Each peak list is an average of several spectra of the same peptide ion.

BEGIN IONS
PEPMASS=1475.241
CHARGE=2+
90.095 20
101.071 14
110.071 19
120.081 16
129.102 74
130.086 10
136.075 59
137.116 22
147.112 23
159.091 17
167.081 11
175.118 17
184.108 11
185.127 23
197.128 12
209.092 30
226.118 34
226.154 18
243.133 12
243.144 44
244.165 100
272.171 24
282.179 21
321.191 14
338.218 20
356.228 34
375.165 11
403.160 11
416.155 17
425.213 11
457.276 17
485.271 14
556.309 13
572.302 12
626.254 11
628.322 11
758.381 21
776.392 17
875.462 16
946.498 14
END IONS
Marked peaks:
y1 +K 147.112
y2 +P 244.165
y4 +NV 457.276
y5 +D 572.302
y6 +W 758.381
b2 +NK 243.144
b3 +I 356.228
b4 +E 485.271
b5 +A 556.309
b7 +GY 776.392
b8 +V 875.462
b9 +A 946.498
y1-H2O 129.102
y1-NH3 130.086
y2-H2O 226.154
b2-NH3 226.118
b3-H2O 338.218
internal VP 197.128
internal IE 243.133
internal WDN 416.155
imm. Q 101.071
imm. Y 136.075
imm. W 159.091
Best match: NKIEAGYVAVGQNAVGTDLYQWDNVPK, probable
PTMs: none
Elemental formula: C132H201N35O42
Theoretical neutral mass: 2948.4668 Da
Bond coverage: 12 of 26

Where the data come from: Source organism: Escherichia coli. Note that fragmentation was by HCD.